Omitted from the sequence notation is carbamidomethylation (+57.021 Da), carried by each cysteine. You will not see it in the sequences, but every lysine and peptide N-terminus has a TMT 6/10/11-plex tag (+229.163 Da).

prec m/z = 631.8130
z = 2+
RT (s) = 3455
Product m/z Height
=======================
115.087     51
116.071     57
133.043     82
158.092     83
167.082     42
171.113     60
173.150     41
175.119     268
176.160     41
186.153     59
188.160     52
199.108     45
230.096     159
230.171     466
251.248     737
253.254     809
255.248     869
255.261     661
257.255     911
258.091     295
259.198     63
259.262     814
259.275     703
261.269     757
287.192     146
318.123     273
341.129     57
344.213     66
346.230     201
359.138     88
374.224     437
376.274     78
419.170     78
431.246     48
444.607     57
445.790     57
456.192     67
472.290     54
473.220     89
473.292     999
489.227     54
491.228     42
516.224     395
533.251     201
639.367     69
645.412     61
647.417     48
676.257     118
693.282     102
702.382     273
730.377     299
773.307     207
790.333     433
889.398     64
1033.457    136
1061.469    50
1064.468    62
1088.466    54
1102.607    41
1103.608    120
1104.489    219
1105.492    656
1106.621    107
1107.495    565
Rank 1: GSVPCPTCR
ID confidence: near certain, 99%
Calculated monoisotopic mass: 1261.6110 Da; Precursor error: +0.3 ppm; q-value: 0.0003; From protein: Transmembrane protein 106B (MGAL_10B051853, A0A8B6CCV5); Neutral mass: 1261.611 Da; Order not fixed by the main ion series: P6-C8
Peak labels: imm. C(cam) 133.043, y_1-NH3 158.092, y_1 175.119, intact tag 230.171, a_1 259.198, b_1 287.192, y_2-NH3 318.123, internal CPT-H2O 341.129, a_2 346.230, internal CPT 359.138, b_2 374.224, y_3-NH3 419.170, internal PCPT 456.192, b_3 473.292, y_4-NH3 516.224, y_4 533.251, y_5-NH3 676.257, y_5 693.282, a_5 702.382, b_5 730.377, y_6-NH3 773.307, y_6 790.333, y_7 889.398

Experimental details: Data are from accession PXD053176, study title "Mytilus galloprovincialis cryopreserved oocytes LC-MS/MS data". Organism(s): Mytilus galloprovincialis. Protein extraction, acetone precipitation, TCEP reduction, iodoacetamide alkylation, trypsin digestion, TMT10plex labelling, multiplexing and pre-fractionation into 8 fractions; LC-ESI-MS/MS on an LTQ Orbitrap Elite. Conditions of this sample: material: oocytes; multiplexed conditions: seawater control, DMSO 1.5 M, ethylene glycol 1.5 M, each cryoprotectant with flash freezing or monitored slow freezing; fraction: 4. Enzyme used for proteolysis: trypsin. Acquired on LTQ Orbitrap Elite.